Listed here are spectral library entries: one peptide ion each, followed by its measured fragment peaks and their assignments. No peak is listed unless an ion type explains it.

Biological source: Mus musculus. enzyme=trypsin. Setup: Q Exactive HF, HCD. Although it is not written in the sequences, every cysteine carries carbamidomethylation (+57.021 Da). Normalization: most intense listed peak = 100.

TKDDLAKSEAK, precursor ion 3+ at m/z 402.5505
(84.082, 52) (immonium K-NH3)
(101.108, 2) (immonium K)
(129.103, 100) (y1-H2O)
(130.087, 15) (y1-NH3)
(147.113, 18) (y1)
(200.140, 6) (y2-H2O)
(201.124, 4) (y2-NH3)
(212.141, 3) (b2-H2O)
(218.150, 24) (y2)
(230.151, 3) (b2)
(273.150, 4) (y5-NH3²⁺)
(329.182, 4) (y3-H2O)
(344.145, 4) (internal DDL)
(345.179, 2) (b3)
(368.870, 2) (y10³⁺)
(373.725, 8) (y7²⁺)
(396.547, 5) (p-H2O³⁺)
(415.184, 3) (internal DDLA)
(416.215, 5) (y4-H2O)
(434.225, 16) (y4)
(460.201, 6) (b4)
(488.752, 17) (y9²⁺)
(552.803, 3) (y10²⁺)
(562.320, 9) (y5)
(573.285, 3) (b5)
(633.361, 11) (y6)
(644.327, 3) (b6)
Posterior probability: 0.99

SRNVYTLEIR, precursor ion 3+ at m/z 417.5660
(102.055, 5) (immonium E)
(136.076, 100) (immonium Y)
(158.092, 8) (y1-NH3)
(175.119, 28) (y1)
(243.133, 5) (internal LE)
(244.140, 5) (b2)
(271.176, 7) (y2-NH3)
(288.203, 51) (y2)
(358.183, 27) (b3)
(361.184, 4) (b6²⁺)
(399.234, 10) (y3-H2O)
(411.562, 8) (p-H2O³⁺)
(429.256, 33) (a4)
(457.251, 65) (b4)
(530.330, 33) (y4)
(592.320, 8) (a5)
(613.366, 5) (y5-H2O)
(620.316, 19) (b5)
(631.376, 55) (y5)
(703.351, 10) (b6-H2O)
(794.446, 6) (y6)
Posterior probability: 0.99

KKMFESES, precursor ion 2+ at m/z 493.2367
(84.045, 13) (immonium E-H2O)
(84.081, 100) (immonium K-NH3)
(101.108, 6) (a1)
(102.055, 41) (immonium E)
(104.053, 7) (immonium M)
(106.050, 63) (y1)
(120.081, 28) (immonium F)
(217.082, 74) (y2-H2O)
(235.092, 8) (y2)
(257.196, 12) (b2)
(304.114, 12) (y3-H2O)
(322.125, 5) (y3)
(367.686, 5) (b6-NH3²⁺)
(376.192, 5) (b6²⁺)
(388.237, 8) (b3)
(408.159, 7) (internal MFE)
(431.709, 5) (b7-H2O²⁺)
(440.715, 7) (b7²⁺)
(646.340, 5) (b5-H2O)
(664.349, 13) (b5)
(733.360, 6) (b6-H2O)
(751.376, 9) (b6)
(880.417, 5) (b7)
Posterior probability: 0.99

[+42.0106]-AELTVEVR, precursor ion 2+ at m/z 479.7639
(72.081, 17) (immonium V)
(74.061, 4) (immonium T)
(84.045, 41) (immonium E-H2O)
(86.061, 4) (a1)
(86.097, 100) (immonium L/I)
(102.055, 44) (immonium E)
(114.055, 24) (b1)
(129.113, 3) (immonium R)
(173.129, 5) (internal TV-CO)
(175.119, 13) (y1)
(197.129, 7) (internal LT-H2O)
(201.124, 7) (internal TV)
(215.139, 7) (internal LT)
(243.098, 28) (b2)
(274.186, 18) (y2)
(328.187, 3) (a3)
(356.183, 3) (b3)
(403.232, 16) (y3)
(439.221, 4) (b4-H2O)
(457.230, 3) (b4)
(502.293, 15) (y4)
(603.346, 37) (y5)
(716.426, 10) (y6)
Posterior probability: 0.99

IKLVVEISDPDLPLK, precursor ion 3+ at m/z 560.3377
(129.102, 39) (y1-H2O)
(130.087, 6) (y1-NH3)
(147.113, 16) (y1)
(175.071, 4) (internal SD-CO)
(183.149, 7) (internal LP-CO)
(185.092, 4) (internal DP-CO)
(185.164, 11) (internal LV-CO)
(201.123, 8) (internal IS)
(203.065, 7) (internal SD)
(211.145, 7) (internal LP)
(213.087, 12) (internal DP)
(213.160, 11) (internal LV)
(229.118, 11) (internal VE)
(242.186, 10) (b2)
(260.196, 5) (y2)
(312.229, 5) (internal LVV)
(326.170, 6) (internal PDL)
(339.239, 4) (y3-H2O)
(341.254, 5) (internal KLV)
(341.709, 41) (y6²⁺)
(355.271, 4) (b3)
(357.249, 56) (y3)
(399.223, 6) (y7²⁺)
(423.223, 4) (internal PDLP)
(440.324, 5) (internal KLVV)
(441.271, 8) (internal LVVE)
(454.339, 6) (b4)
(470.335, 30) (y4)
(536.306, 4) (internal PDLPL)
(585.361, 9) (y5)
(682.417, 100) (y6)
(795.529, 8) (b7)
(797.441, 17) (y7)
(884.474, 32) (y8)
(997.562, 8) (y9)
Posterior probability: 0.99

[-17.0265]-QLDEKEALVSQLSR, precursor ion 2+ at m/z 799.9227
(175.119, 29) (y1)
(201.123, 10) (internal LS)
(216.098, 15) (internal SQ)
(240.134, 34) (internal EK-H2O)
(245.076, 17) (internal DE)
(258.145, 10) (internal EK)
(262.150, 10) (y2)
(340.151, 10) (b3)
(375.237, 11) (y3)
(503.294, 9) (y4)
(565.833, 22) (y10²⁺)
(590.325, 67) (y5)
(621.348, 9) (y11-H2O²⁺)
(630.354, 12) (y11²⁺)
(689.394, 65) (y6)
(708.321, 18) (b6-H2O)
(726.329, 32) (b6)
(790.921, 17) (p-H2O²⁺)
(791.412, 24) (p-NH3²⁺)
(797.362, 17) (b7)
(802.480, 55) (y7)
(873.514, 94) (y8)
(910.449, 10) (b8)
(984.553, 10) (y9-H2O)
(1002.557, 100) (y9)
(1130.663, 16) (y10)
Posterior probability: 0.99